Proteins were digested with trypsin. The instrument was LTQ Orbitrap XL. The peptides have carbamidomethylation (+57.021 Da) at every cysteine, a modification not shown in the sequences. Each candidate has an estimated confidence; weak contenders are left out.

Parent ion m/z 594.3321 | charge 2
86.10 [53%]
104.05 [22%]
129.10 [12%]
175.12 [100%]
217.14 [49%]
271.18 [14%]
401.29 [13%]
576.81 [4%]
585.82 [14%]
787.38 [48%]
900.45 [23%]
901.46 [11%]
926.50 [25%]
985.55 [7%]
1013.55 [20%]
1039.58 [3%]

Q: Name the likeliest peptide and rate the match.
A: MLREQEIIR
Match probability: 90%

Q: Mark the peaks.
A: {"y_1": 175.12, "y_3": 401.29, "b_6": 787.38, "b_8": 1013.55, "y_2-NH3": 271.18, "y_7-NH3": 926.50, "y_8-NH3": 1039.58, "a_2": 217.14, "a_8": 985.55, "prec-NH3²⁺": 585.82, "immonium L/I": 86.10, "immonium M": 104.05}

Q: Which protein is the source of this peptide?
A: ATP-dependent protease ATPase subunit HslU (hslU, Q88D27), residues 109 to 117.

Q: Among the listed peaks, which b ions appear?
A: b6 and b8.

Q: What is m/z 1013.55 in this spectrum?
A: The peak at m/z 1013.55 is assigned to b_8, which represents the first 8 residues (MLREQEII), charge 1+.

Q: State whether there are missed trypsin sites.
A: Yes, 1; the enzyme did not cut after R3.